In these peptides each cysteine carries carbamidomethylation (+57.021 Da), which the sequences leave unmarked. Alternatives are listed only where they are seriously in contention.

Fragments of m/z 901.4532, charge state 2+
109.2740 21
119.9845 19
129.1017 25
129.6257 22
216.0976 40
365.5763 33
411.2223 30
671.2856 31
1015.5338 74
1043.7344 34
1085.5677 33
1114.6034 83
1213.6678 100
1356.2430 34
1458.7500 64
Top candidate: TNQNMVVDLRPICNK
Confidence in the match: fairly high, 90%
Other contenders: none
Modified residues: only the fixed ones
Elemental formula: C74H128N24O24S2
Monoisotopic mass: 1800.8975 Da
Source protein: DNA-directed RNA polymerase (rpoB, K4LMZ7)
Residues: 714-728
Taxon: Prevotella intermedia
Precursor neutral mass: 1800.892 Da
Residues whose order the peaks leave open: T1-N2, N4-M5, D8-K15
Peaks accounted for: y1-H2O+ (129.1017), b2+ (216.0976), b6-NH3+ (671.2856), y8+ (1015.5338), y9+ (1114.6034), y10+ (1213.6678), y12+ (1458.7500)

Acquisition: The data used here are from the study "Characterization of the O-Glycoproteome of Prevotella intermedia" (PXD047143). The sample analysed here came from Prevotella intermedia ATCC 25611 = DSM 20706. Sample details: strain: ATCC 25611. The digestion used trypsin. The data come from Orbitrap Fusion Lumos.